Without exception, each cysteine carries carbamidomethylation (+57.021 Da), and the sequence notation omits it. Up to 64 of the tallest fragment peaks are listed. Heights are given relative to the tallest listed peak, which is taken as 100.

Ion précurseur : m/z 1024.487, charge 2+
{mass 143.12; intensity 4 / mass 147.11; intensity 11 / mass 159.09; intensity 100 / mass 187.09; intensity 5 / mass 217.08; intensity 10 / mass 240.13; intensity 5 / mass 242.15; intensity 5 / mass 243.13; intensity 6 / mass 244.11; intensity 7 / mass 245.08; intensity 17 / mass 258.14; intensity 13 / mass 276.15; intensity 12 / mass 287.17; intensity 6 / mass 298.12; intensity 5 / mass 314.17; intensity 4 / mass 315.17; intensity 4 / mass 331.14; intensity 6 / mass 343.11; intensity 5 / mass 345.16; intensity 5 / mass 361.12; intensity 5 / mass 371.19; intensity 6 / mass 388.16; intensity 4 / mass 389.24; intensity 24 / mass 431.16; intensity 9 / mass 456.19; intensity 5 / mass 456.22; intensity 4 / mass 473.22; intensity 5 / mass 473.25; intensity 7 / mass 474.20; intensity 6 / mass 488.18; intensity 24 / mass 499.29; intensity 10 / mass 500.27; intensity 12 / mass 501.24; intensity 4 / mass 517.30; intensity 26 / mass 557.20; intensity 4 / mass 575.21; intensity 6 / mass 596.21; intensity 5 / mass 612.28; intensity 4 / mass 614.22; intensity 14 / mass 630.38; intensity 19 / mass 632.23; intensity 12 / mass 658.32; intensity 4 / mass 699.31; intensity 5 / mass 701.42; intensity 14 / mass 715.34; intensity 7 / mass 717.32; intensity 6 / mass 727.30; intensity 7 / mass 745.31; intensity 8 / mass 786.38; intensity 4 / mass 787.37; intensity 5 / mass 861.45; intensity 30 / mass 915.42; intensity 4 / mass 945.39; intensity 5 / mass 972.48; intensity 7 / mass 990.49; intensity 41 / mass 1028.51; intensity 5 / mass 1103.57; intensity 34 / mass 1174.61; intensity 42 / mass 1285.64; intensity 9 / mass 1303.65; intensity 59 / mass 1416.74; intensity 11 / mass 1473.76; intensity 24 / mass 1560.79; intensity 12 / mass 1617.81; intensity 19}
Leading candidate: DEWGSGIEALECALQLEK [confident, 99%]
Mods: only the fixed ones; Matched intensity: 89%; Taxon: Dicentrarchus labrax; Observed mass: 2046.959 Da; Stretches of unproven order: D1-E2
Assigned peaks: y1+ (147.11), imm(W) (159.09), a2+ (217.08), internal-LQ (242.15), internal-IE (243.13), internal-WG (244.11), b2+ (245.08), y2-H2O+ (258.14), y2+ (276.15), internal-IEA (314.17), internal-GSGI (315.17), internal-WGS (331.14), internal-ECA-H2O (343.11), internal-CAL (345.16), internal-ECA (361.12), internal-QLE (371.19), internal-WGSG (388.16), y3+ (389.24), b3+ (431.16), internal-CALQ (473.22), internal-ALEC (474.20), b4+ (488.18), y4-H2O+ (499.29), y4-NH3+ (500.27), y4+ (517.30), b5-H2O+ (557.20), b5+ (575.21), b6-H2O+ (614.22), y5+ (630.38), b6+ (632.23), y6+ (701.42), a7+ (717.32), b7-H2O+ (727.30), b7+ (745.31), y7+ (861.45), b9+ (945.39), y8-H2O+ (972.48), y8+ (990.49), y9+ (1103.57), y10+ (1174.61), y11-H2O+ (1285.64), y11+ (1303.65), y12+ (1416.74), y13+ (1473.76), y14+ (1560.79), y15+ (1617.81)

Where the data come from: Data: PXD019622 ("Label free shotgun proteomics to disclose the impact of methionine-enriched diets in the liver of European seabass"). Derived from Dicentrarchus labrax. The sample: material: liver; time: 85 days of feeding. The peptides come from proteins digested with trypsin. Mass spectrometer: Q Exactive.